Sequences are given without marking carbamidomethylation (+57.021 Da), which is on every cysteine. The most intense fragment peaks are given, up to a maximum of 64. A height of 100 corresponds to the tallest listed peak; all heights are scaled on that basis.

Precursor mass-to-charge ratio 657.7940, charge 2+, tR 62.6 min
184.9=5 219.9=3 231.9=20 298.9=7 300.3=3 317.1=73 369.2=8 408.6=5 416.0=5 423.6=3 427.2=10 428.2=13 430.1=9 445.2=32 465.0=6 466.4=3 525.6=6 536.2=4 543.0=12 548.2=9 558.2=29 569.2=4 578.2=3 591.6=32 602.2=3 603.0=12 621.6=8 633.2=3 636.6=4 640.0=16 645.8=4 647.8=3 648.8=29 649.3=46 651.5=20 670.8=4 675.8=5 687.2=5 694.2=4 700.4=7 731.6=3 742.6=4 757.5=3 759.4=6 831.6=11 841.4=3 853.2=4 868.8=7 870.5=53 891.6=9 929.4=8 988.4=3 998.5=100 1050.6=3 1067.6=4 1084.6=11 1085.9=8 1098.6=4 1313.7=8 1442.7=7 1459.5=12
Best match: NDGHYGLIQPSN
Certainty: secure
Not ruled out: none close
Mods: none
Formula: C56H83N17O20
Calculated monoisotopic mass: 1313.6000 Da
Mass error: -20.2 ppm
Intensity explained: 51%
Taxon: Desulfonema magnum
Measured neutral mass: 1313.573 Da
Residues whose order the peaks leave open: N1-H4, Y5-L7, S11-N12
Assignments: 317.1 = y3 +PSN; 445.2 = y4 +Q; 558.2 = y5 +I; 891.6 = y8 +YGL; 757.5 = b7; 870.5 = b8 +I; 998.5 = b9 +Q; 548.2 = b10++ +P; 300.3 = y3-NH3; 427.2 = y4-H2O; 428.2 = y4-NH3; 569.2 = b5-H2O; 649.3 = prec-H2O++

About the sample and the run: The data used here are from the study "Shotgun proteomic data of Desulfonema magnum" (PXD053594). Species sampled: Desulfonema magnum str. Montpellier. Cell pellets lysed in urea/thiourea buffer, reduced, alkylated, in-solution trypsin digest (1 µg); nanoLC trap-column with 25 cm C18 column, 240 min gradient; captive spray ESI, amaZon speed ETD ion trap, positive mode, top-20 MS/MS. Conditions of this sample: material: cells; medium: benzoate; extract: whole-cell lysate, in-solution tryptic digest (shotgun). The peptides come from proteins digested with trypsin. Instrument for these spectra: Bruker Daltonics amaZon series. Fragment m/z values are accurate only to about 0.5.